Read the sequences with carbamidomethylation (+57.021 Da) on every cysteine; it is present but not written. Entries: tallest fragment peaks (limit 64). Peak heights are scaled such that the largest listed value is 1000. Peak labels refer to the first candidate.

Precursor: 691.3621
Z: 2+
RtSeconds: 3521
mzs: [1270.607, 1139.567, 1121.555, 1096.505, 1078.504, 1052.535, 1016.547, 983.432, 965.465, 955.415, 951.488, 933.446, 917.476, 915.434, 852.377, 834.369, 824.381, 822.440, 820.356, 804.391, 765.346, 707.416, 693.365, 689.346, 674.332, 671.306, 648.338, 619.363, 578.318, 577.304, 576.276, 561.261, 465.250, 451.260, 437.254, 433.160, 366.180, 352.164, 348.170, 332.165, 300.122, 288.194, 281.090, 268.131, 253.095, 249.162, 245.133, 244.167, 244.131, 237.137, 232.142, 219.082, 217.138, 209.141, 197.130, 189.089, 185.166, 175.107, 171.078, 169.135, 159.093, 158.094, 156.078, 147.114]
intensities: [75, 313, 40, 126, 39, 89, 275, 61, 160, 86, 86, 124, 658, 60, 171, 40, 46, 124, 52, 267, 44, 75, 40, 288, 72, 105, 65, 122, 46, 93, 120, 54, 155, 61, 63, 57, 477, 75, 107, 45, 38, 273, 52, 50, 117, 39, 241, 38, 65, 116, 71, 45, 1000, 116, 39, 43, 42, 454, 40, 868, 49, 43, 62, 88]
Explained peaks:
- y5, 576.28
- y7, 804.39
- y8, 917.48
- y9, 1016.55
- y10^2, 577.30
- b3, 366.18
- b4, 465.25
- b6, 693.37
- y1-17, 158.09
- b3-18, 348.17
- a4, 437.25
- internal DHV, 352.16
Sequence: IDHVLDISGQER
Assignment confidence: confident, 99%
Monoisotopic mass: 1380.6997 Da; Intensity explained: 26%; Cleavages seen: 6 of 11; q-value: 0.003; From protein: Egg-specific protein (693022, Q17219); Species: Bombyx mori; Measured neutral mass: 1380.710 Da; Specificity: one end was not made by the enzyme

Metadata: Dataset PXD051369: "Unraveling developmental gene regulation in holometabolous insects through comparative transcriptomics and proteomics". The specimen is from Bombyx mori. Sample conditions: material: whole animal; time: egg, freshly laid (white); stage: egg. Proteolysis was carried out with trypsin. Fragmentation: HCD; instrument: Orbitrap Exploris 480.